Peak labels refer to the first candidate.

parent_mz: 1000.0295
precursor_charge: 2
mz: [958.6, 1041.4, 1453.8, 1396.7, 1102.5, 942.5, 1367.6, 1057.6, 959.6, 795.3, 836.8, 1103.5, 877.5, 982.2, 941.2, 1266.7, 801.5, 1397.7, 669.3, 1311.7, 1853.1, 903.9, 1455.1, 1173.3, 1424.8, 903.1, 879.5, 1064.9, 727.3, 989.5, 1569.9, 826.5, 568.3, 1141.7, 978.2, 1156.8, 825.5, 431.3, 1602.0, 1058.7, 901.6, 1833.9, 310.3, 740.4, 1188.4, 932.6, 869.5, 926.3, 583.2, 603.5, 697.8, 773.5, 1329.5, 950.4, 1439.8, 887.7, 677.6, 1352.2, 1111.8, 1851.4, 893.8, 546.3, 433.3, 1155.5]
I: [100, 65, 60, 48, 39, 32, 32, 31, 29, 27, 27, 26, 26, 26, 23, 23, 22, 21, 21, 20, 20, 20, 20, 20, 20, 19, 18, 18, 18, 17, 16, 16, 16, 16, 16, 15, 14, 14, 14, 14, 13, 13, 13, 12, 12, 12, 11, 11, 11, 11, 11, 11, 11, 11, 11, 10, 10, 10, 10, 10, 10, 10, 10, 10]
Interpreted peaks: {"431.3": "y4", "773.5": "y7", "901.6": "y8", "958.6": "y9", "1057.6": "y10", "1396.7": "y13", "1453.8": "y14", "727.3": "y14++", "546.3": "b5", "603.5": "b6", "942.5": "b9", "1041.4": "b10", "1439.8": "b14", "1853.1": "b18", "310.3": "b3-H2O", "801.5": "a8", "959.6": "y9 isotope", "1058.7": "y10 isotope", "1397.7": "y13 isotope"}
Assignment: VIDAFGPELVGQNVEGQVK [99%]
Monoisotopic mass: 1998.0422 Da; Precursor error: +1.1 ppm; Backbone bonds with an ion: 9 of 18; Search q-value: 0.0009; Protein match: PsbP C-terminal domain-containing protein (KP509_35G021700, A0A8T2QFQ6); Position in protein: 222-240; Taxon: Ceratopteris richardii; Measured neutral mass: 1998.044 Da

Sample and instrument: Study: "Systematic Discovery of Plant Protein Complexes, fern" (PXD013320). Organism: Ceratopteris richardii. Sample details: run type: fraction series; material: frond extract; extract: native extract, size exclusion chromatography. Cleaved with trypsin. Spectra were acquired on Orbitrap Fusion. Expect fragment mass errors of up to 0.5 m/z.